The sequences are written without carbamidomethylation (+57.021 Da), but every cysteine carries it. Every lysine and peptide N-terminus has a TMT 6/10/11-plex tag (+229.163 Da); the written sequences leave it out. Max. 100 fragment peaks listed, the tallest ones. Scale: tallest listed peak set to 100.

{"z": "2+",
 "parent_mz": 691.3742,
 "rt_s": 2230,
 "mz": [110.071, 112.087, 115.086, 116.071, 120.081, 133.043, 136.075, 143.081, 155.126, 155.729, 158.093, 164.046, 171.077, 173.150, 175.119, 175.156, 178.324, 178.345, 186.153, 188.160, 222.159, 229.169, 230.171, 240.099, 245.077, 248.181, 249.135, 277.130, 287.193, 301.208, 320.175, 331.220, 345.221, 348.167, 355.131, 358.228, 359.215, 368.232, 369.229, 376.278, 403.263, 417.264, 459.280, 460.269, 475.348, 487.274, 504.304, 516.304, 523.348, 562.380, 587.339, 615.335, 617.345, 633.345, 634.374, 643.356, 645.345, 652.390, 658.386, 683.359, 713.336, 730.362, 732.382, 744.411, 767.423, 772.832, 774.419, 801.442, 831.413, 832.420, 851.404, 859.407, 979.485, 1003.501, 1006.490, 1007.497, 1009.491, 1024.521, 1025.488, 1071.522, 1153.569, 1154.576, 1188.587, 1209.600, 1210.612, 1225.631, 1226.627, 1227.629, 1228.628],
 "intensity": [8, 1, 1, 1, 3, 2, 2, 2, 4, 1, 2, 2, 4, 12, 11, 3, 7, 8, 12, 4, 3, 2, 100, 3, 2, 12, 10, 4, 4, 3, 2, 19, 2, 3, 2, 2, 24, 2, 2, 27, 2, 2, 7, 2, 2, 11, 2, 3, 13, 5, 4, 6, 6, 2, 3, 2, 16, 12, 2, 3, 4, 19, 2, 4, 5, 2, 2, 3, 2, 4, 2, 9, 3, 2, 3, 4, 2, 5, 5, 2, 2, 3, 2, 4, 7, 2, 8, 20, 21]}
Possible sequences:
  EQQDEFK - very strong
Mods: only the fixed ones
Formula: C55[13C]8H98N12[15N]2O20
Calculated mass: 1380.7291 Da
Bonds covered: 6 of 6
Protein match: Myosin light chain 1/3, skeletal muscle isoform (MYL1, P05976)
Observed mass: 1380.734 Da
Residues whose order the peaks leave open: none
What each peak is:
F immonium: 120.081
whole tag: 230.171
a1: 331.220
b1: 359.215
y1: 376.278
a2: 459.280
b2: 487.274
y2: 523.348
a3: 587.339
b3: 615.335
y3-H2O: 634.374
y3: 652.390
b4-NH3: 713.336
b4: 730.362
y4: 767.423
a5: 831.413
b5: 859.407

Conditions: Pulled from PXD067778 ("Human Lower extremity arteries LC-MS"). Sample species: Homo sapiens. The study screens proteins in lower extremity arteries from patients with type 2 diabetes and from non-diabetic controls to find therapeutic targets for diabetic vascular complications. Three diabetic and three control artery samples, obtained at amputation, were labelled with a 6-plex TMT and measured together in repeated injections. Conditions of this sample: material: lower extremity artery. The digest was prepared with trypsin. For these measurements the instrument was TripleTOF 5600 and fragmentation was done by HCD.